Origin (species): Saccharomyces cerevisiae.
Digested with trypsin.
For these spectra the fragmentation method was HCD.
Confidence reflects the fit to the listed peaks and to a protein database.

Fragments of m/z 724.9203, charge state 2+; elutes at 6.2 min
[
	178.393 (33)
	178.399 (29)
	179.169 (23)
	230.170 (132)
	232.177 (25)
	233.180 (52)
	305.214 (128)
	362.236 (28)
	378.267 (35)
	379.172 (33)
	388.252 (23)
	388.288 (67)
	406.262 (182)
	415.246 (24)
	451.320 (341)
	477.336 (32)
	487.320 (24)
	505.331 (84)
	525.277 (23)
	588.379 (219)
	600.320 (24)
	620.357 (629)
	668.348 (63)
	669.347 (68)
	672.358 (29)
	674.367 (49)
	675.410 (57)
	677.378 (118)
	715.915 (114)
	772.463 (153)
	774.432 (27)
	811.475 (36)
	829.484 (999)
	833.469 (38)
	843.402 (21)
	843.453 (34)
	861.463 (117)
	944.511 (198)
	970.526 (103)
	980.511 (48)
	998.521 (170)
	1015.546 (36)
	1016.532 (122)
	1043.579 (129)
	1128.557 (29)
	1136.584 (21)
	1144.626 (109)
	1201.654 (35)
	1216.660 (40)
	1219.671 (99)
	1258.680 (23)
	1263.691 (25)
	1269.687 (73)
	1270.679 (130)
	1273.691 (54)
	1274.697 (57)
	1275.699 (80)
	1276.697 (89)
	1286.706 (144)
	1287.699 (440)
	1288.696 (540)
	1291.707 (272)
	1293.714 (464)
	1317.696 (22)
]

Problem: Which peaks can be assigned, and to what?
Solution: 451.32 [y1 +K[TMTpro]]; 588.38 [y2 +H]; 675.41 [y3 +S]; 772.46 [y4 +P]; 829.48 [y5 +G]; 415.25 [y5++]; 944.51 [y6 +D]; 1043.58 [y7 +V]; 406.26 [b1 +[TMTpro]-T]; 505.33 [b2 +V]; 620.36 [b3 +D]; 677.38 [b4 +G]; 774.43 [b5 +P]; 861.46 [b6 +S]; 998.52 [b7 +H]; 811.48 [y5-H2O]; 487.32 [b2-H2O]; 843.45 [b6-H2O]; 980.51 [b7-H2O]; 378.27 [a1]; 477.34 [a2]; 833.47 [a6]; 970.53 [a7]; 715.92 [parent-H2O++]; 379.17 [internal GPSH]; 305.21 [intact tag]

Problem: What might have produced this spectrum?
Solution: [TMTpro]-TVDGPSHK[TMTpro]
Reliability: 99%

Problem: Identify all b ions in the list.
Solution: b1, b2, b3, b4, b5, b6 and b7.